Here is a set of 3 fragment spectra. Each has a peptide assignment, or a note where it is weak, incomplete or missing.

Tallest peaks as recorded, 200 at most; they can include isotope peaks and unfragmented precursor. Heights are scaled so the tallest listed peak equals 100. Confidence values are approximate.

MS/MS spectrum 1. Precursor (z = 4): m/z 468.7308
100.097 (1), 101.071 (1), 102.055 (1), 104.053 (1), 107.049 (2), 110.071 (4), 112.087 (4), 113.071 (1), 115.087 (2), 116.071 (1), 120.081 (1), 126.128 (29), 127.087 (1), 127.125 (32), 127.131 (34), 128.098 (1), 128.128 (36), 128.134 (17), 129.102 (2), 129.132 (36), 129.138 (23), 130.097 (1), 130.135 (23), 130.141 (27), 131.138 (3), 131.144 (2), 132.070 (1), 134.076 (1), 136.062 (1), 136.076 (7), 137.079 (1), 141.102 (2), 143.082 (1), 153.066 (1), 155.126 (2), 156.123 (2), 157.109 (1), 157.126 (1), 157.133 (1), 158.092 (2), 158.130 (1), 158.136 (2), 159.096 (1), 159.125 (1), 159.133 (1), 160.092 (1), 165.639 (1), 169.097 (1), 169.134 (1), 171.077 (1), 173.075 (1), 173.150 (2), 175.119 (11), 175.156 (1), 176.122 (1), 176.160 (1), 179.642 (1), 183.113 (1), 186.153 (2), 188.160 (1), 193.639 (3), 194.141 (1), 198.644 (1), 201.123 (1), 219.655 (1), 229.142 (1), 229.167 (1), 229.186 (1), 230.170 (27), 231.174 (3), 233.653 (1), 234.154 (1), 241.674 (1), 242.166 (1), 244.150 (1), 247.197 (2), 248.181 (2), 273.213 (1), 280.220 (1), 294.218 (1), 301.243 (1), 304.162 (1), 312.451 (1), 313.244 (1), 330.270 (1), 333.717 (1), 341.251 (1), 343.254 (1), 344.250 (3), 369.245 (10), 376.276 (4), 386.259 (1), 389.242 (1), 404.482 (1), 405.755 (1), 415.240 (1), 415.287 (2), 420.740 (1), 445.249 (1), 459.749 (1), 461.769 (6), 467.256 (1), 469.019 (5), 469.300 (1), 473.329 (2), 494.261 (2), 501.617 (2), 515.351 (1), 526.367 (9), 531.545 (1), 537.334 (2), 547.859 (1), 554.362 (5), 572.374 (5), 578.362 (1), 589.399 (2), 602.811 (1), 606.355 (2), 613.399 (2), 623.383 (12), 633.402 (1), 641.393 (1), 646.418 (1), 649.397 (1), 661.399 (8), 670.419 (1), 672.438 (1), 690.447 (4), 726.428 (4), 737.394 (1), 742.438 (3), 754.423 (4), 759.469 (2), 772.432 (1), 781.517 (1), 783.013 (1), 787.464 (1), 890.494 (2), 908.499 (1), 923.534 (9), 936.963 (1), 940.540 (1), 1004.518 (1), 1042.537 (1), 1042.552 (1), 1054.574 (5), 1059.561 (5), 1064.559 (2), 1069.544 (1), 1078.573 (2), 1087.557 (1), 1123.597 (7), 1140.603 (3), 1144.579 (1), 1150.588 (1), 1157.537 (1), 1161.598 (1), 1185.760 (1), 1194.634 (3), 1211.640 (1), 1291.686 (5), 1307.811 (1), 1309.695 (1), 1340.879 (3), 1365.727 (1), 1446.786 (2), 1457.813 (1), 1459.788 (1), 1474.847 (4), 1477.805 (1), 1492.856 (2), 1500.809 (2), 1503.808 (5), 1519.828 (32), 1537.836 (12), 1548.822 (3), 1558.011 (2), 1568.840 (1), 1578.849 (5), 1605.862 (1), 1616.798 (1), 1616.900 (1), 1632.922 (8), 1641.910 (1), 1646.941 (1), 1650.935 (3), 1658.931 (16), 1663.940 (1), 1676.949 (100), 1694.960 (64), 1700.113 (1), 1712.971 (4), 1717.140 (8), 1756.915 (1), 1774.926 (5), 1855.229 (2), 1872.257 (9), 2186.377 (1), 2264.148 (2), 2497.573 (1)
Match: (tmt)-RPAS(ph)MYS(ph)TGK(tmt)R 55% or (tmt)-RPASMY(ph)S(ph)TGK(tmt)R 30%
The fragments leave the site open.
Protein's organism: Homo sapiens
Precursor neutral mass: 1870.894 Da
Interpreted peaks (best match): 104.053 = M immonium; 112.087 = R-NH3 immonium; 126.128 = reporter ion; 127.125 = reporter ion; 127.131 = reporter ion; 128.128 = reporter ion; 128.134 = reporter ion; 129.132 = reporter ion; 129.138 = reporter ion; 130.135 = reporter ion; 130.141 = reporter ion; 131.138 = reporter ion; 131.144 = reporter ion; 136.076 = Y immonium; 137.079 = Y immonium M+1; 157.109 = y1-H2O; 158.092 = y1-NH3; 159.096 = y1-NH3 M+1; 175.119 = y1; 176.122 = y1 M+1; 193.639 = b1++; 194.141 = b1++ M+1; 230.170 = tag ion; 231.174 = tag ion M+1; 233.653 = b2-NH3++; 234.154 = b2-NH3++ M+1; 242.166 = b2++; 461.769 = y6-H3PO4++; 515.351 = y2-NH3; 526.367 = a3; 537.334 = b3-NH3; 554.362 = b3; 572.374 = y3-NH3; 589.399 = y3; 623.383 = b4-H3PO4; 672.438 = y4-H2O; 690.447 = y4; 754.423 = b5-H3PO4; 759.469 = y5-H3PO4

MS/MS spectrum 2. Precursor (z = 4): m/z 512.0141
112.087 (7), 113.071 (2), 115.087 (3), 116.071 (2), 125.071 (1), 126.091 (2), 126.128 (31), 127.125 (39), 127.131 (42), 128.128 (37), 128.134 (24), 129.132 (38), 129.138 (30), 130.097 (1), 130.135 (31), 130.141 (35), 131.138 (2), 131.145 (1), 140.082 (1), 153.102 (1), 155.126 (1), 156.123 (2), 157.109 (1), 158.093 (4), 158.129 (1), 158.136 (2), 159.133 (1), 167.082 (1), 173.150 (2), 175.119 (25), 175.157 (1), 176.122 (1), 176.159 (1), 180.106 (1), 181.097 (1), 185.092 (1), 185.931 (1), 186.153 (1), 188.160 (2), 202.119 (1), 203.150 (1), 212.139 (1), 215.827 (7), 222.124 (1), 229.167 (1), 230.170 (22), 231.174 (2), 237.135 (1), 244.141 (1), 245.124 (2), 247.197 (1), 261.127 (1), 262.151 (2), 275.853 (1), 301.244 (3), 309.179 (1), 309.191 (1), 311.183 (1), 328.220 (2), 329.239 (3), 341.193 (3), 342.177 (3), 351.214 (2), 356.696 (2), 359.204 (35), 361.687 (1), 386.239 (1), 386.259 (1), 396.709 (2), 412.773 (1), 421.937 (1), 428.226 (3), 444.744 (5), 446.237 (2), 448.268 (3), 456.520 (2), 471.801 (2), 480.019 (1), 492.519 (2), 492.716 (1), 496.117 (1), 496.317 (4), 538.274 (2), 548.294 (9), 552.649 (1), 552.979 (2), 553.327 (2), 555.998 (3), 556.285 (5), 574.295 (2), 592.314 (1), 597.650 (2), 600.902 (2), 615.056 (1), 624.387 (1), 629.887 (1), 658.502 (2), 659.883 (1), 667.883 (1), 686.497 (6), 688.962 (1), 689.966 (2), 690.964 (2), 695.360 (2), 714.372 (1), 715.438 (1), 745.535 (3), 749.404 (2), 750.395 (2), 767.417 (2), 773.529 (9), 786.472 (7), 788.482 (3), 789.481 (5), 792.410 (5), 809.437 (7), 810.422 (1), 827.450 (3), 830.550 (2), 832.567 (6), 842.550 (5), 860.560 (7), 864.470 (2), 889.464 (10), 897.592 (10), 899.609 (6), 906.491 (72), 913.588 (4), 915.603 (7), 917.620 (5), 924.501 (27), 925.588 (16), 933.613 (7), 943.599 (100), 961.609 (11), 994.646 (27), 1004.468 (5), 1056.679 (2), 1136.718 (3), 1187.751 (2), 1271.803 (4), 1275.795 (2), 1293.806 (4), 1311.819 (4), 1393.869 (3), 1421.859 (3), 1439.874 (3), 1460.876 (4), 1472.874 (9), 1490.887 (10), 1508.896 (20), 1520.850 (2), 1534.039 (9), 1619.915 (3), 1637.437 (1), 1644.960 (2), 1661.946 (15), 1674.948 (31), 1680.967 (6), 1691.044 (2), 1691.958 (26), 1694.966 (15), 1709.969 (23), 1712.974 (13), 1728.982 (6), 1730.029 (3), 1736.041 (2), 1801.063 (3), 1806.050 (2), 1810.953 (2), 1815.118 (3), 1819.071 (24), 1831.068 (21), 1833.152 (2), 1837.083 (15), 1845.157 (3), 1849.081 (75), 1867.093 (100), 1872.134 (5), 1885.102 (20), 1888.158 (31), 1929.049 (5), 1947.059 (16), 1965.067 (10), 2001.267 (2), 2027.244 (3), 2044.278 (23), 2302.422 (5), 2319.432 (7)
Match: (tmt)-VK(tmt)SST(ph)PPRQS(ph)PSR 98%
Mods: a TMT 6/10/11-plex tag on the N-terminus, a TMT 6/10/11-plex tag on K2, phosphorylation on T5 and phosphorylation on S10
Calculated mass: 2044.0274 Da
Precursor error: -0.0 ppm
Backbone bonds with an ion: 8 of 12
Protein's organism: Homo sapiens
Precursor neutral mass: 2044.027 Da
Interpreted peaks: 112.087 = R-NH3 immonium; 126.128 = reporter ion; 127.125 = reporter ion; 127.131 = reporter ion; 128.128 = reporter ion; 128.134 = reporter ion; 129.132 = reporter ion; 129.138 = reporter ion; 130.135 = reporter ion; 130.141 = reporter ion; 131.138 = reporter ion; 131.145 = reporter ion; 157.109 = y1-H2O; 158.093 = y1-NH3; 175.119 = y1; 176.122 = y1 M+1; 180.106 = y3++; 230.170 = tag ion; 231.174 = tag ion M+1; 244.141 = y2-H2O; 245.124 = y2-NH3; 262.151 = y2; 301.244 = a1; 329.239 = b1; 341.193 = y3-H2O; 342.177 = y3-NH3; 351.214 = internal PPR; 356.696 = y6-H3PO4++; 359.204 = y3; 428.226 = y4-H3PO4; 556.285 = y5-H3PO4; 658.502 = a2; 686.497 = b2; 745.535 = a3; 773.529 = b3; 809.437 = y7-H3PO4; 832.567 = a4; 842.550 = b4-H2O; 860.560 = b4; 906.491 = y8-H3PO4; 943.599 = b5-H3PO4; 1004.468 = y8; 1293.806 = b8-H3PO4; 1421.859 = b9-H3PO4

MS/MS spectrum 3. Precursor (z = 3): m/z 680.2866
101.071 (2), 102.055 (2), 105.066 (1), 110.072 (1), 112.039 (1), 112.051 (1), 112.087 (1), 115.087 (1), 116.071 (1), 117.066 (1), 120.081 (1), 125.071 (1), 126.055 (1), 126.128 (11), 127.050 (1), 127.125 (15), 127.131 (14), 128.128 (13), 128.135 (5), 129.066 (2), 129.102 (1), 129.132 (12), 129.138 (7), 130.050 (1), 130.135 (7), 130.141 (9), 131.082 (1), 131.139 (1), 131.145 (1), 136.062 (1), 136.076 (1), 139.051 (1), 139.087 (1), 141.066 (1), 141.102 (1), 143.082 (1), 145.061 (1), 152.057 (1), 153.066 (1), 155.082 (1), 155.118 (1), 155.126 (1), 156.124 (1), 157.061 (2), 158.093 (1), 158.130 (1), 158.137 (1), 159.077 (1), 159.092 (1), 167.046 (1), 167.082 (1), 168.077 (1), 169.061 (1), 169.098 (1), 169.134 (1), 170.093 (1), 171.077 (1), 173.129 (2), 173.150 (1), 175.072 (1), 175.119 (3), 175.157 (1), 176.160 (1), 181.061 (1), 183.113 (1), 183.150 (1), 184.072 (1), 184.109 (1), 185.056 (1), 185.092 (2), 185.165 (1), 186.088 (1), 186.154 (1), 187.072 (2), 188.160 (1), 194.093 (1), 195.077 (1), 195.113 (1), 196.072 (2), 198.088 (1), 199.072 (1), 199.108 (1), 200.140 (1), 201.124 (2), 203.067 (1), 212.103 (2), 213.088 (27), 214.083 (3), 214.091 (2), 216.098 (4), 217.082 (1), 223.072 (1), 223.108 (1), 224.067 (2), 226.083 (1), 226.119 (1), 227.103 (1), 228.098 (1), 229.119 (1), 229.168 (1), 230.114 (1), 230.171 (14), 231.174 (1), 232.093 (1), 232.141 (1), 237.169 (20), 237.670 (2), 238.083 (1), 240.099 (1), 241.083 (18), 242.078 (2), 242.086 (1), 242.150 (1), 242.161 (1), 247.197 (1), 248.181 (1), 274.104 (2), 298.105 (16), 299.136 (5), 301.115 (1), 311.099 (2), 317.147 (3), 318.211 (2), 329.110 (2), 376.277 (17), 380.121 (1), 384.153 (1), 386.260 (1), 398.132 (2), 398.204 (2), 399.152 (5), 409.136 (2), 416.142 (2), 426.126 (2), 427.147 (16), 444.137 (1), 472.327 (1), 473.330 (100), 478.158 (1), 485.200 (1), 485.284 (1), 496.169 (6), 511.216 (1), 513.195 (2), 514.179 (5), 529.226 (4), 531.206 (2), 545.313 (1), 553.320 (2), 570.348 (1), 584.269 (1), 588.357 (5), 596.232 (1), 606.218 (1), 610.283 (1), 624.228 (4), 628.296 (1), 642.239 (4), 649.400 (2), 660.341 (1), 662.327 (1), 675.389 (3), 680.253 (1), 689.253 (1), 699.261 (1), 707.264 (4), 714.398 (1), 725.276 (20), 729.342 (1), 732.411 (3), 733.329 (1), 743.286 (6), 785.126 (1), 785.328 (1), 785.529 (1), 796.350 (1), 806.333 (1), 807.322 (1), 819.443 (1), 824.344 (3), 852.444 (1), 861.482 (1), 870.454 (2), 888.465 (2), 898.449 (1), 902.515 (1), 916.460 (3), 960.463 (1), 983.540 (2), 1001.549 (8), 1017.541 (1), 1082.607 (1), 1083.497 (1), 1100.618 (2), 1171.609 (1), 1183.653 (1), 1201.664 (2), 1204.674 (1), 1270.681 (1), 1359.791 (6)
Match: (ac)-S(ph)EGESQTVLS(ph)SGSDPK(tmt) 60% or (ac)-S(ph)EGESQTVLSS(ph)GSDPK(tmt) 35%
The fragments leave the site open.
Protein's organism: Homo sapiens
Precursor neutral mass: 2037.838 Da
Interpreted peaks (best match): 101.071 = Q immonium; 102.055 = E immonium; 117.066 = internal SG-CO; 126.128 = reporter ion; 127.050 = internal SG-H2O; 127.125 = reporter ion; 127.131 = reporter ion; 128.128 = reporter ion; 128.135 = reporter ion; 129.132 = reporter ion; 129.138 = reporter ion; 130.135 = reporter ion; 130.141 = reporter ion; 131.139 = reporter ion; 131.145 = reporter ion; 145.061 = internal SG; 159.077 = internal EG-CO; 169.061 = internal EG-H2O; 173.129 = internal TV-CO; 175.072 = internal SD-CO; 183.113 = internal TV-H2O; 185.056 = internal SD-H2O; 185.092 = internal DP-CO; 187.072 = internal EG; 198.088 = internal SQ-H2O; 199.072 = internal ES-H2O; 201.124 = internal TV; 203.067 = internal SD; 212.103 = internal QT-H2O; 213.088 = internal DP; 214.083 = internal SGS-H2O; 214.091 = internal DP M+1; 216.098 = internal SQ; 217.082 = internal ES; 230.114 = internal QT; 230.171 = tag ion; 231.174 = tag ion M+1; 232.093 = internal SGS; 237.169 = y2++; 237.670 = y2++ M+1; 241.083 = b2-H3PO4; 242.086 = b2-H3PO4 M+1; 274.104 = internal GES; 298.105 = b3-H3PO4; 299.136 = internal SQT-H2O; 317.147 = internal SQT; 376.277 = y1; 427.147 = b4-H3PO4; 473.330 = y2; 514.179 = b5-H3PO4; 570.348 = y3-H2O; 588.357 = y3; 642.239 = b6-H3PO4; 675.389 = y4; 714.398 = y5-H2O; 732.411 = y5; 743.286 = b7-H3PO4; 819.443 = y6; 888.465 = y7-H3PO4; 1001.549 = y8-H3PO4; 1100.618 = y9-H3PO4; 1201.664 = y10-H3PO4

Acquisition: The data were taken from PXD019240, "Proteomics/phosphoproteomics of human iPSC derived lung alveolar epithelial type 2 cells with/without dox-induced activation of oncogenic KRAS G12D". The analysed material came from Homo sapiens. Protease for the digest: trypsin. Note that the instrument was Q Exactive HF-X. Peaks come from MaxQuant's processed lists, in which most multiply charged fragments are given as 1+.